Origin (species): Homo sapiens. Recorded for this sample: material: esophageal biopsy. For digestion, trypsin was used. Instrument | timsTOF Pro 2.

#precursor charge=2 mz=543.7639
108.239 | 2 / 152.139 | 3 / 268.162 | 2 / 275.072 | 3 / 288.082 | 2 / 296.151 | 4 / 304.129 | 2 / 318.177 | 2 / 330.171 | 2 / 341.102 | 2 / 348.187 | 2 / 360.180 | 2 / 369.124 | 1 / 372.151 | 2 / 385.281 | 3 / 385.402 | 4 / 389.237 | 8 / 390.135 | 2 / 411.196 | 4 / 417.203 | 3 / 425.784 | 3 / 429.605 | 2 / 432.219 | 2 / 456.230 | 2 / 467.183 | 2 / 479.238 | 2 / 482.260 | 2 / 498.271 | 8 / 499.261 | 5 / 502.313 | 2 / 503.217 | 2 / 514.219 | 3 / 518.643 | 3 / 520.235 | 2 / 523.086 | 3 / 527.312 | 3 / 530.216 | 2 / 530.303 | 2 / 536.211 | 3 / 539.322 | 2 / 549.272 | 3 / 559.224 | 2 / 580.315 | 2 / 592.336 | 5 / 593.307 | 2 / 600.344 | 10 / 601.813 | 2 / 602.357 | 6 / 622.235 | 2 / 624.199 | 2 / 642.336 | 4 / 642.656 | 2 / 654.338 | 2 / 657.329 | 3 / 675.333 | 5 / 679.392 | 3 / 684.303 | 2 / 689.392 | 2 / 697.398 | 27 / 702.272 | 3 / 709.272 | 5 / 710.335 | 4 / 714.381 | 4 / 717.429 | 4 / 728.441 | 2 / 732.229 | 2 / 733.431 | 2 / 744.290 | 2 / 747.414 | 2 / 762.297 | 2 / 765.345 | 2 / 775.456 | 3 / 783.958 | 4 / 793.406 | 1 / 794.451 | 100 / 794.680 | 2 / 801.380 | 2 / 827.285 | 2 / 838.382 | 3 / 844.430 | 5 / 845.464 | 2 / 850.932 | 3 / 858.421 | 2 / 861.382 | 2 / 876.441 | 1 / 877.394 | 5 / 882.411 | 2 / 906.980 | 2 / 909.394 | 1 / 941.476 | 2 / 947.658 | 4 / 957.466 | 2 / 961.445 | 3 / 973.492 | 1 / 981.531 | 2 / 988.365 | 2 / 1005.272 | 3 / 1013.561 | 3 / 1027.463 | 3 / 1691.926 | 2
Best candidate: EM[Dioxidation]PPTNPIR - fairly high, 90%
Calculated monoisotopic mass: 1085.5175 Da
Explained intensity: 39%
Bond coverage: 5 of 8
From protein: 14-3-3 protein sigma (SFN, P31947)
Interpreted peaks: 600.344 -> y5, 697.398 -> y6, 794.451 -> y7, 957.466 -> y8, 479.238 -> y8 2+, 390.135 -> b3, 702.272 -> b6, 679.392 -> y6-H2O, 275.072 -> b2-H2O